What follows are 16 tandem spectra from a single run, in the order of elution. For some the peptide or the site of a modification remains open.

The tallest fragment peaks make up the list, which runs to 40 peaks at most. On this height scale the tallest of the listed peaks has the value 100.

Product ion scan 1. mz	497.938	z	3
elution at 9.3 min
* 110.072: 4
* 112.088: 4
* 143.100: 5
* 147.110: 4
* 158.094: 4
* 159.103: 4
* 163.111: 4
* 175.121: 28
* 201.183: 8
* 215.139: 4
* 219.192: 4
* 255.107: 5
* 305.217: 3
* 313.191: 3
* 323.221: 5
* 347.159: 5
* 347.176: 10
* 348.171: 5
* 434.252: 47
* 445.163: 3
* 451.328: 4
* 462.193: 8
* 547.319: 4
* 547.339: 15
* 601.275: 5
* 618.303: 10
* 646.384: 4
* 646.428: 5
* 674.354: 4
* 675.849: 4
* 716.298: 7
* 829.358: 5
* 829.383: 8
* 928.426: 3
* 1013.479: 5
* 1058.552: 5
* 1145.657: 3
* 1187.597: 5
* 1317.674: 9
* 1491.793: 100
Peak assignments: {"y1 +R": 175.121, "y4 +DGD": 462.193, "y5 +R": 618.303, "y9": 1058.552, "b1 +[iTRAQ8plex]-E": 434.252, "b2 +I": 547.339, "b7": 1145.657, "b9 +GD": 1317.674, "y1-NH3": 158.094, "y4-NH3": 445.163, "y5-NH3": 601.275, "y6-NH3": 716.298, "y7-NH3": 829.383, "imm. R-NH3": 112.088}
Call: [iTRAQ8plex]-EIVLDRDGDR
Confidence in the match: 99%
Competing matches: none found
Intensity explained: 42%; From protein: Uncharacterized protein (Ahy_A05g023777, A0A445D4P0); Protein's organism: Arachis hypogaea; Neutral mass: 1490.792 Da

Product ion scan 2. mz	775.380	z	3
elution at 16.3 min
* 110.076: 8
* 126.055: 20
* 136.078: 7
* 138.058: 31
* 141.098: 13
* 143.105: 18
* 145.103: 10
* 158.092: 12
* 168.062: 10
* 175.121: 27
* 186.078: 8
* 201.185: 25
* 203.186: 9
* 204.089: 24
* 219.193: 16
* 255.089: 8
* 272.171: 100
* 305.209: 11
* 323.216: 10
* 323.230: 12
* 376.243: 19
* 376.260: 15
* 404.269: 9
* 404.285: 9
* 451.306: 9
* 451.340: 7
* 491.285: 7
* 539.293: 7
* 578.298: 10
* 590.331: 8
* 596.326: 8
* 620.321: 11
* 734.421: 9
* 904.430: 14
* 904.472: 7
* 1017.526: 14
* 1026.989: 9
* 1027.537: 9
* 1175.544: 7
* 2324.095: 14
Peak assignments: {"y1 +R": 175.121, "y6": 590.331, "y10": 1017.526, "b1 +[iTRAQ8plex]-A": 376.243, "b2 +N[Deamidated]": 491.285, "b3 +E": 620.321, "y1-NH3": 158.092}
Call: [iTRAQ8plex]-AN[Deamidated]EAASADSNAINEAAAVSSR
Confidence in the match: 55%
Competing matches: [iTRAQ8plex]-VMIGRRVFNDGNGGC[Carbamidomethyl]DPR (10%)
More than one sequence is compatible with the scan.
Neutral mass: 2323.118 Da

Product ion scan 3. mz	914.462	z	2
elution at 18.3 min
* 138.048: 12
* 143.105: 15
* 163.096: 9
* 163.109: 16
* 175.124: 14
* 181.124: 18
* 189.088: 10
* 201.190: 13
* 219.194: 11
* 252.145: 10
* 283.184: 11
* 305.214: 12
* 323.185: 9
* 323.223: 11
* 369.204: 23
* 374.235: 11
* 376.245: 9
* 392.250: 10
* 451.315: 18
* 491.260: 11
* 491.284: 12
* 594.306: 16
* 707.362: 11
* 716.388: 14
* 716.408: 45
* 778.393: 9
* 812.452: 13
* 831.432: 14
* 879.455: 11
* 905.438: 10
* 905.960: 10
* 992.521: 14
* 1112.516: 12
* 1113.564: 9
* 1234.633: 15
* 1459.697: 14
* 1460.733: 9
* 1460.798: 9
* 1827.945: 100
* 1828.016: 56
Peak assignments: {"y8": 716.408, "y9 +N[Deamidated]": 831.432, "y13": 1234.633, "b1 +[iTRAQ8plex]-S": 392.250, "b8": 1112.516, "precursor-NH3(2+)": 905.960, "precursor": 1827.945, "cleaved tag": 305.214}
Call: [iTRAQ8plex]-SMAAFNAN[Deamidated]AVGVGSAR
Confidence in the match: 65%
Competing matches: none found
Neutral mass: 1826.909 Da

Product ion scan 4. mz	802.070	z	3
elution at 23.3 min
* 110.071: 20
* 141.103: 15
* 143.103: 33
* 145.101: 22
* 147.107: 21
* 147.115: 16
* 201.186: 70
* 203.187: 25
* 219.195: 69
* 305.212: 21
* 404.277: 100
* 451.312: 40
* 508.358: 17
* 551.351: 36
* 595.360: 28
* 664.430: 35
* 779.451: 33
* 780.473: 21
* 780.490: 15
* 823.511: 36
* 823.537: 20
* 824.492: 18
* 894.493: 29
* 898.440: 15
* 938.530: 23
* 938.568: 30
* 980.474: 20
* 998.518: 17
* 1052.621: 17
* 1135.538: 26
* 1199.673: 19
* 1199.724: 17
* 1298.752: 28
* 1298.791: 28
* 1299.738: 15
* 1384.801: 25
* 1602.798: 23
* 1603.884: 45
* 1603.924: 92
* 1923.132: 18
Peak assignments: no assignments
Call: no peptide assigned
Neutral mass: 2403.188 Da

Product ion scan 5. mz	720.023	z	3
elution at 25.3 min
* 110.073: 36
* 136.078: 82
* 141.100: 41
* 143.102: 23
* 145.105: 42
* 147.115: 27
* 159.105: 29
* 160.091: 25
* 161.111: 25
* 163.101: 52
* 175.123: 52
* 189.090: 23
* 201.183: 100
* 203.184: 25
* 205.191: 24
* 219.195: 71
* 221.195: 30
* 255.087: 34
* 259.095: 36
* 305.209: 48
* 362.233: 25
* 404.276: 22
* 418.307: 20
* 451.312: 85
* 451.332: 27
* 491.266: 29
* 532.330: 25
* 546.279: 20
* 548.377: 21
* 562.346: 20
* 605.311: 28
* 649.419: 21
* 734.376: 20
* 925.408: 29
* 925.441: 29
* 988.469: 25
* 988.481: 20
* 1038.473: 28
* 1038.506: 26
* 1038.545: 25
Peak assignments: {"y4": 546.279, "y7 +SYE": 925.441, "y8 +L": 1038.506, "b1 +[iTRAQ8plex]-G": 362.233, "b3 +EN": 605.311, "b4 +E": 734.376, "b7-H2O": 988.469, "imm. Y": 136.078, "cleaved tag": 305.209}
Call: [iTRAQ8plex]-GENEGNTILSYEELER picked at isotope +1
Confidence in the match: 70%
Competing matches: none found
Neutral mass: 2157.047 Da (M+1 peak)

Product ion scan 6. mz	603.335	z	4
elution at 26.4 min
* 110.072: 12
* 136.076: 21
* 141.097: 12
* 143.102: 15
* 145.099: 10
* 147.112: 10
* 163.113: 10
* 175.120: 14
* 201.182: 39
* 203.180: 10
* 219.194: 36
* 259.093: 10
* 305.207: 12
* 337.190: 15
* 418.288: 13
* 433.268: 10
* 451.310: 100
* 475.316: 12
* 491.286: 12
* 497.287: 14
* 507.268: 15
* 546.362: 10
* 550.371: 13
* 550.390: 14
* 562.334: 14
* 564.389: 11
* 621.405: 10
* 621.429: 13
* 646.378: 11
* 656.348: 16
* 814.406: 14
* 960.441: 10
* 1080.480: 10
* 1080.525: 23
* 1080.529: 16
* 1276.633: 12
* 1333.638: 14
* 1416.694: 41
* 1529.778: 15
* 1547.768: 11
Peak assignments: {"y1 +K[iTRAQ8plex]": 451.310, "y2 +V": 550.390, "y3 +A": 621.429, "b1 +[iTRAQ8plex]-W": 491.286, "b2 +A": 562.334, "b4 +HD": 814.406, "b6 +HE": 1080.525, "b8 +PV": 1276.633, "b9 +G": 1333.638, "b11 +TL": 1547.768, "b10-H2O": 1416.694, "b11-H2O": 1529.778, "imm. H": 110.072}
Call: [iTRAQ8plex]-WAHDHEPVGTLLEAVK[iTRAQ8plex]
Confidence in the match: 99%
Competing matches: none found
Intensity explained: 44%; Neutral mass: 2409.311 Da

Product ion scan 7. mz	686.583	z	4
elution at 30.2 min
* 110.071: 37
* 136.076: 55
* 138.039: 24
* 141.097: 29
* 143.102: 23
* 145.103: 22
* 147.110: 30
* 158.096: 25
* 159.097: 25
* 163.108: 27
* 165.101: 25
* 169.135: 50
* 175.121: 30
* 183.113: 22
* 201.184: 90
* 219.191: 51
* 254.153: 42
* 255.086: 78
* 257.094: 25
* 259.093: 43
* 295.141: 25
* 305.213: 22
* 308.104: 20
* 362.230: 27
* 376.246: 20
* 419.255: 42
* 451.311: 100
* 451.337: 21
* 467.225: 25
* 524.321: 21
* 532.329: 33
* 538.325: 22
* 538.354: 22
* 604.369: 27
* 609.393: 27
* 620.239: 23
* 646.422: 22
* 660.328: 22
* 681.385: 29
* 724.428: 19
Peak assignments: {"y1 +K[iTRAQ8plex]": 451.311, "y3 +GT": 609.393, "y4 +D": 724.428, "b2 +FC[Carbamidomethyl]": 308.104, "b5 +PSQ": 620.239, "cleaved tag": 305.213}
Call: FC[Carbamidomethyl]PSQPGVIC[Carbamidomethyl]APVGTFVDSDGTK[iTRAQ8plex]
Confidence in the match: 60%
Competing matches: none found
Neutral mass: 2742.303 Da

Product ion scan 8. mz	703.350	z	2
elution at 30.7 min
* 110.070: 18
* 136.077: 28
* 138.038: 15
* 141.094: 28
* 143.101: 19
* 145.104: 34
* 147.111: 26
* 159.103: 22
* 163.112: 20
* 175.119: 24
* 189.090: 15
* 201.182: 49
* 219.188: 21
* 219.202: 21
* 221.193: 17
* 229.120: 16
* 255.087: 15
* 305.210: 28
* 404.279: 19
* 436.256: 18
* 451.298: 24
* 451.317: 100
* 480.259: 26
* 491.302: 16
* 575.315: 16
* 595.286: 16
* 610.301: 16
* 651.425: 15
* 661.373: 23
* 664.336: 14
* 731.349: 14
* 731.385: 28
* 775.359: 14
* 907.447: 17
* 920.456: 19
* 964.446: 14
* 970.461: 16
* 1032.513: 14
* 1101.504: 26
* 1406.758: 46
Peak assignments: {"y1 +R": 175.119, "y4 +AFS": 480.259, "y5 +D": 595.286, "y8 +LFN[Deamidated]": 970.461, "b1 +[iTRAQ8plex]-M": 436.256}
Call: [iTRAQ8plex]-MLFN[Deamidated]DAFSR
Confidence in the match: 70%
Competing matches: none found
Neutral mass: 1404.685 Da

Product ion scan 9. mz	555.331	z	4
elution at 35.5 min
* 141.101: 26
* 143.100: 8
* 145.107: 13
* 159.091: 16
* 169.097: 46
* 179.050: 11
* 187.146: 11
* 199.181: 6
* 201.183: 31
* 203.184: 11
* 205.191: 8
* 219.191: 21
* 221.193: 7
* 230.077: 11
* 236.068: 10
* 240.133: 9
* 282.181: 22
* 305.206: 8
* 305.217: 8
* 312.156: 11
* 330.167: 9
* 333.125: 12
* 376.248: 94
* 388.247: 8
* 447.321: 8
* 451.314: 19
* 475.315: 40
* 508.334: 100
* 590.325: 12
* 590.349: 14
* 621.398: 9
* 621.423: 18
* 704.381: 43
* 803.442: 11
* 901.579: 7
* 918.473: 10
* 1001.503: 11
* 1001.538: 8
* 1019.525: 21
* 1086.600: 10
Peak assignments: {"y1 +K[iTRAQ8plex]": 451.314, "y2 +G": 508.334, "y3 +I": 621.423, "b1 +[iTRAQ8plex]-A": 376.248, "b2 +V": 475.315, "b3 +N[Deamidated]": 590.349, "b4 +N": 704.381, "b5 +V": 803.442, "b6 +N[Deamidated]": 918.473, "b7 +T": 1019.525, "b7-H2O": 1001.503, "a2": 447.321, "int. AP-CO": 141.101, "int. AP": 169.097, "int. N[Deamidated]N": 230.077, "int. APA": 240.133, "int. IAP": 282.181}
Call: [iTRAQ8plex]-AVN[Deamidated]NVN[Deamidated]TIIAPALIGK[iTRAQ8plex]
Confidence in the match: 85%
Competing matches: [iTRAQ8plex]-AVNN[Deamidated]VN[Deamidated]TIIAPALIGK[iTRAQ8plex] (15%)
These differ only in where the modification sits.
Intensity explained: 66%; Neutral mass: 2217.295 Da

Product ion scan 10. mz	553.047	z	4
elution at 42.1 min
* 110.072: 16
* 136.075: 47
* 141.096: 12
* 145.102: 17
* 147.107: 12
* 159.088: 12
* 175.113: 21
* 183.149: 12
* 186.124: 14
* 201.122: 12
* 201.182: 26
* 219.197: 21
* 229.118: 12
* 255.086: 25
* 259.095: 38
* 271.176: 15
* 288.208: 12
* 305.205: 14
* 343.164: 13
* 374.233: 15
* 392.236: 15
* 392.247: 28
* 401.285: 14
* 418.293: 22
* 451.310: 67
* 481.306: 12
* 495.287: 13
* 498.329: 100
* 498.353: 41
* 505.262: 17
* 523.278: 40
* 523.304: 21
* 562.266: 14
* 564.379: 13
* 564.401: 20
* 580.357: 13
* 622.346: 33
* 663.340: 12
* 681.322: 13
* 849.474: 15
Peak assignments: {"y2 +LR": 288.208, "y3 +L": 401.285, "y4 +P": 498.329, "b1 +[iTRAQ8plex]-S": 392.247, "b2 +M": 523.278, "b3 +V": 622.346, "b5 +IN": 849.474, "y2-NH3": 271.176, "y4-NH3": 481.306, "b2-H2O": 505.262, "a2": 495.287, "imm. Y": 136.075}
Call: [iTRAQ8plex]-SMVINVEYNQLDPLLR picked at isotope +1
Confidence in the match: 45%
Competing matches: [iTRAQ8plex]-SMVINVEYN[Deamidated]QLDPLLR (20%)
Deamidation and a 13C precursor both add about 1 Da.
Neutral mass: 2208.159 Da (M+1 peak)

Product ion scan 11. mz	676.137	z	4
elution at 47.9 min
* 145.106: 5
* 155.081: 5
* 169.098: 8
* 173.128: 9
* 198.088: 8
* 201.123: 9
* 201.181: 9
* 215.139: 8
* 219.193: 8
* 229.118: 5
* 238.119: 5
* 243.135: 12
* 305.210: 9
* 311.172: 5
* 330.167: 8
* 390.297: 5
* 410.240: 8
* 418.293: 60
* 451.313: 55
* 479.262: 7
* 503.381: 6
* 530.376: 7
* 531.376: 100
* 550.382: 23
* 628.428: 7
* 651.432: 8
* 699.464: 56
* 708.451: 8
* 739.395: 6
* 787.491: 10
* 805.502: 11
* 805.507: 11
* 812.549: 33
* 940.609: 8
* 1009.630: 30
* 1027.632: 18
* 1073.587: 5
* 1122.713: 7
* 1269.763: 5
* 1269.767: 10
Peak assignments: {"y1 +K[iTRAQ8plex]": 451.313, "y2 +V": 550.382, "y3 +T": 651.432, "y4 +G": 708.451, "y5 +P": 805.507, "b1 +[iTRAQ8plex]-L": 418.293, "b2 +I": 531.376, "b3 +P": 628.428, "b4 +A": 699.464, "b5 +I": 812.549, "b6 +Q": 940.609, "b7 +S": 1027.632, "b9 +IE": 1269.767, "y5-H2O": 787.491, "y9-H2O": 1073.587, "b7-H2O": 1009.630, "b8-H2O": 1122.713, "a1": 390.297, "a2": 503.381, "int. GP": 155.081, "int. PA": 169.098, "int. SI-CO": 173.128, "int. SI": 201.123, "int. VE": 229.118, "cleaved tag": 305.210}
Call: [iTRAQ8plex]-LIPAIQSIEIVEGN[Deamidated]GGPGTVK[iTRAQ8plex]
Confidence in the match: 80%
Competing matches: [iTRAQ8plex]-LIPAIQSIEIVEGNGGPGTVK[iTRAQ8plex] picked at isotope +1 (5%)
Deamidation and a 13C precursor both add about 1 Da.
Neutral mass: 2700.519 Da

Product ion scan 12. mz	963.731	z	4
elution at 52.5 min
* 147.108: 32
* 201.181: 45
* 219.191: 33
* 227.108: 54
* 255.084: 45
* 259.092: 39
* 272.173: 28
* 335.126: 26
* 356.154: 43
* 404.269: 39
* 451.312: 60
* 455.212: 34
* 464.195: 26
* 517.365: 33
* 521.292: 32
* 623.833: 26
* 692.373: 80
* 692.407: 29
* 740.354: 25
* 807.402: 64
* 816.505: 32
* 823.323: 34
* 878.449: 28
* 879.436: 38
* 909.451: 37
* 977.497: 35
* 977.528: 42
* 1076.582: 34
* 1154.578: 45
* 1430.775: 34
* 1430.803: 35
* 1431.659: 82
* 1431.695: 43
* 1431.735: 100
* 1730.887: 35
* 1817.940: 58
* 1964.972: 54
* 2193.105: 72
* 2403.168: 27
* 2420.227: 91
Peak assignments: {"y2 +PR": 272.173, "y6": 692.373, "y7 +N[Deamidated]": 807.402, "y8 +A": 878.449, "y9 +V": 977.497, "y10 +V": 1076.582, "y13 +PEE": 1431.695, "b2 +[iTRAQ8plex]-TD": 521.292, "b9(2+)": 623.833, "b11 +LA": 1430.803, "b14 +GEN": 1730.887, "b15 +S": 1817.940, "b15(2+)": 909.451, "b16 +F": 1964.972, "b18 +ID": 2193.105, "b19(2+) +N[Deamidated]": 1154.578, "b20-H2O": 2403.168, "int. EE": 259.092, "int. N[Deamidated]LPE": 455.212}
Call: [iTRAQ8plex]-TDSRPSIANLAGENSFIDN[Deamidated]LPEEVVAN[Deamidated]SYGLPR
Confidence in the match: 45%
Competing matches: [iTRAQ8plex]-TDSRPSIANLAGENSFIDNLPEEVVAN[Deamidated]SYGLPR picked at isotope +1 (30%); [iTRAQ8plex]-TDSRPSIANLAGEN[Deamidated]SFIDNLPEEVVAN[Deamidated]SYGLPR (15%)
Neutral mass: 3850.895 Da

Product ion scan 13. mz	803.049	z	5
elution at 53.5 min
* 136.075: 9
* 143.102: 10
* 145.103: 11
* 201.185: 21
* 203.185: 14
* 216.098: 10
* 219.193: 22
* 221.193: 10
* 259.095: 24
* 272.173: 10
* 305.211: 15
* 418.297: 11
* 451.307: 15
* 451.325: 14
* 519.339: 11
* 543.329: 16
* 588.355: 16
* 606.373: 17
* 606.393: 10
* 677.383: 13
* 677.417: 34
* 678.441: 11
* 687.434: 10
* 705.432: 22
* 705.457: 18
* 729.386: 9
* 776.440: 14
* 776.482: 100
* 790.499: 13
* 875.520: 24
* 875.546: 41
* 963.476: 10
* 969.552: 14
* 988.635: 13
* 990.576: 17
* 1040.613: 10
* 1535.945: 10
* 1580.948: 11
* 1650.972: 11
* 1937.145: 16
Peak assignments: {"y1 +K[iTRAQ8plex]": 451.325, "y3 +PE": 677.417, "y4 +L": 790.499, "y6 +AE": 990.576, "y8 +LK[iTRAQ8plex]": 1535.945, "y9 +D": 1650.972, "y10(2+) +V": 875.520, "b2 +[iTRAQ8plex]-TL": 519.339, "b3 +S": 606.373, "b4 +V": 705.457, "b5 +A": 776.482, "b6 +V": 875.546, "b7 +I": 988.635, "b3-H2O": 588.355, "b4-H2O": 687.434, "int. NT": 216.098, "cleaved tag": 305.211}
Call: [iTRAQ8plex]-TLSVAVINESGDINTITEVVDLK[iTRAQ8plex]AELPEK[iTRAQ8plex] picked at isotope +1
Confidence in the match: 60%
Competing matches: [iTRAQ8plex]-TLSVAVINESGDIN[Deamidated]TITEVVDLK[iTRAQ8plex]AELPEK[iTRAQ8plex] (15%); [iTRAQ8plex]-TLSVAVIN[Deamidated]ESGDINTITEVVDLK[iTRAQ8plex]AELPEK[iTRAQ8plex] (10%)
Deamidation and a 13C precursor both add about 1 Da.
From protein: Legume lectin domain-containing protein (Ahy_A09g041435, A0A445BCS5); Protein's organism: Arachis hypogaea; Neutral mass: 4010.209 Da (M+1 peak)

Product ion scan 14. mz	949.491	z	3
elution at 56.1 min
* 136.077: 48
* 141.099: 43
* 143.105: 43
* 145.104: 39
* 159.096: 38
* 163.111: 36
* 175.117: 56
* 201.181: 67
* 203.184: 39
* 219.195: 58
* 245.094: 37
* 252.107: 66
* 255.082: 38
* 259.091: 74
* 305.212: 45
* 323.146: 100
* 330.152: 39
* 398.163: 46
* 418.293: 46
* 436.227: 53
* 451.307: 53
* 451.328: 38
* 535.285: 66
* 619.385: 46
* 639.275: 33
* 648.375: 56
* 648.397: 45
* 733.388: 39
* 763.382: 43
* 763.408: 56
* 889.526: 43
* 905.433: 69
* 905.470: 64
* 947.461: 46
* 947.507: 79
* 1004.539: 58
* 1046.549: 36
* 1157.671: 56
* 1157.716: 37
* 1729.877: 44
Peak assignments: {"y1 +R": 175.117, "y8": 763.382, "y10 +AA": 905.470, "y11 +V": 1004.539, "b2 +NH": 252.107, "b3 +A": 323.146, "b4 +I": 436.227, "b6 +VL": 648.375, "b17": 1729.877, "int. PDAN": 398.163}
Call: NHAIVLPDANVDATLNALVAAGFGAAGQR
Confidence in the match: 80%
Competing matches: none found
Neutral mass: 2845.451 Da

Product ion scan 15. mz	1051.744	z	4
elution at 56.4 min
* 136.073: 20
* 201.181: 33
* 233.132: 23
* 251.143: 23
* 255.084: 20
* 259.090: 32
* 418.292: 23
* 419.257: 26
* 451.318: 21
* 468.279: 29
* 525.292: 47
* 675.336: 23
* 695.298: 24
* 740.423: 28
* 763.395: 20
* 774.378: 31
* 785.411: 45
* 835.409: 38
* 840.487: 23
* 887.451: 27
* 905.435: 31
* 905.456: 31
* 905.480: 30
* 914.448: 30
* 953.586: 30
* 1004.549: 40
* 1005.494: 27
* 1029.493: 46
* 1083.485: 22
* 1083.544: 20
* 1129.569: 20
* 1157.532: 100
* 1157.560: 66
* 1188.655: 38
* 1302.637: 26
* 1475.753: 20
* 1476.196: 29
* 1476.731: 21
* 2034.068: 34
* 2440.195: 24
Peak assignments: {"y5": 675.336, "y11": 1302.637, "y21": 2440.195, "b1 +[iTRAQ8plex]-Y": 468.279, "b2 +G": 525.292, "b4 +PY": 785.411, "b5 +E": 914.448, "b6 +D": 1029.493, "b7 +Q": 1157.532, "int. PPYSYS": 695.298, "imm. Y": 136.073}
Call: [iTRAQ8plex]-YGPYEDQPPYSYSPVLVHFENN[Deamidated]NPFAVVEELER
Confidence in the match: 30%
Competing matches: [iTRAQ8plex]-YGPYEDQPPYSYSPVLVHFEN[Deamidated]NNPFAVVEELER (25%); [iTRAQ8plex]-YGPYEDQPPYSYSPVLVHFENNN[Deamidated]PFAVVEELER (15%); [iTRAQ8plex]-YGPYEDQPPYSYSPVLVHFENNNPFAVVEELER picked at isotope +1 (10%)
Neutral mass: 4202.947 Da

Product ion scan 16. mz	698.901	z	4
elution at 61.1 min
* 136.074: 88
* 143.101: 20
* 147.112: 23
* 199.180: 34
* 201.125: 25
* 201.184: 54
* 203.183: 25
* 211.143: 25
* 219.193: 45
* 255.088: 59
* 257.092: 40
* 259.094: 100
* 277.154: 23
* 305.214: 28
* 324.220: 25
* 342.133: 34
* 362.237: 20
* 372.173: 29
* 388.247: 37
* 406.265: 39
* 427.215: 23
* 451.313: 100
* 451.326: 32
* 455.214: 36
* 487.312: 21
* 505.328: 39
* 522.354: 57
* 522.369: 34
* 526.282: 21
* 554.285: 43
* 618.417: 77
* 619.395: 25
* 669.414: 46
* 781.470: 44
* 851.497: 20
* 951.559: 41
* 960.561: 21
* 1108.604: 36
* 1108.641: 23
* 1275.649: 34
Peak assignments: {"y1 +K[iTRAQ8plex]": 451.313, "y2 +A": 522.354, "y3 +F": 669.414, "b1 +[iTRAQ8plex]-T": 406.265, "b2 +V": 505.328, "b3 +I": 618.417, "b4 +Y": 781.470, "b2-H2O": 487.312, "b6-H2O": 951.559, "int. PEDL": 455.214, "imm. Y": 136.074, "cleaved tag": 305.214}
Call: [iTRAQ8plex]-TVIYSTPEDLVPLIYLFAK[iTRAQ8plex] picked at isotope +2
Confidence in the match: 90%
Competing matches: none found
Intensity explained: 40%; Neutral mass: 2791.575 Da (M+2 peak)

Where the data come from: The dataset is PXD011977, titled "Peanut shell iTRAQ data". The biological material was derived from Arachis hypogaea. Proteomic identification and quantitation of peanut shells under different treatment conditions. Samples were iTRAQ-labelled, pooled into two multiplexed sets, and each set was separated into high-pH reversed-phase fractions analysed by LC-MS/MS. Sample conditions: run type: fraction series; material: shell; extract: high-pH reversed-phase peptide fraction; itraq channels: mixed treatment conditions. The digest was prepared with trypsin. Acquisition was done on TripleTOF 5600.